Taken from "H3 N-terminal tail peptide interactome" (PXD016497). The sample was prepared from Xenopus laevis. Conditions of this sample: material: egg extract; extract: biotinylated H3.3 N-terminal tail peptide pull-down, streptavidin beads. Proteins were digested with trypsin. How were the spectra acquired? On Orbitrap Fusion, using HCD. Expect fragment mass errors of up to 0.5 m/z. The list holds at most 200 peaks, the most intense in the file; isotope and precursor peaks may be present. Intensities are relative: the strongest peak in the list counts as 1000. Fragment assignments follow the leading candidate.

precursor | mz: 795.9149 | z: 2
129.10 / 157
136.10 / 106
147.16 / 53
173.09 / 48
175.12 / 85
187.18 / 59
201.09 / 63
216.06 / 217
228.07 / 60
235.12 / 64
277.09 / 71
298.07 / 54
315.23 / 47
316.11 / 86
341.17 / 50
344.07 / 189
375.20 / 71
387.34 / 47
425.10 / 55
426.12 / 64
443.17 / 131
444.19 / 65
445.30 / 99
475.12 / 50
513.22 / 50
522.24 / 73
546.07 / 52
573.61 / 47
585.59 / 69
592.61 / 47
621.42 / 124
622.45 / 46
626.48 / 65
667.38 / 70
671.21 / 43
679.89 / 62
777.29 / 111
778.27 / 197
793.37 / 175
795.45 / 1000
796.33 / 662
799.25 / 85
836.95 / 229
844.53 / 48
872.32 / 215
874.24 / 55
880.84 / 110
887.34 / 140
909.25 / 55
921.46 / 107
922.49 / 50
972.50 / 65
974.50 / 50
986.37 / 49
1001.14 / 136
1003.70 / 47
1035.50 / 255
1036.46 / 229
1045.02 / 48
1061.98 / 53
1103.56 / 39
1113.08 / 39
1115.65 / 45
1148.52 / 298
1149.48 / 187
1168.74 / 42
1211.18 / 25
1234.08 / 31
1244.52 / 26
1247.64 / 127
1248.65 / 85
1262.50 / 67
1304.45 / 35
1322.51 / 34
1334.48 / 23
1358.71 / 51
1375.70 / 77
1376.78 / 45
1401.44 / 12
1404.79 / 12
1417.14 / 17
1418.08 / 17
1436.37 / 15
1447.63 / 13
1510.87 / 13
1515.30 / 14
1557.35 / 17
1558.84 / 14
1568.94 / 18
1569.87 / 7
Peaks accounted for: 175.12: y1, 216.06: b2, 316.11: a3, 344.07: b3, 375.20: y3, 425.10: b4-H2O, 426.12: b4-NH3, 443.17: b4, 522.24: y4, 621.42: y5, 622.45: y5+i, 793.37: y7, 921.46: y8, 922.49: y8+i, 1035.50: y9, 1148.52: y10, 1149.48: y10+i, 1247.64: y11, 1248.65: y11+i, 1358.71: y12-NH3, 1375.70: y12, 1376.78: y12+i
Proposed sequence: SQQVLNQGDVFTVR (confidence 0.99)
Chemical formula: C68H111N21O23
Monoisotopic mass: 1589.8162 Da
Share of listed intensity explained: 31%
Bonds covered: 10 of 13
Measured neutral mass: 1589.815 Da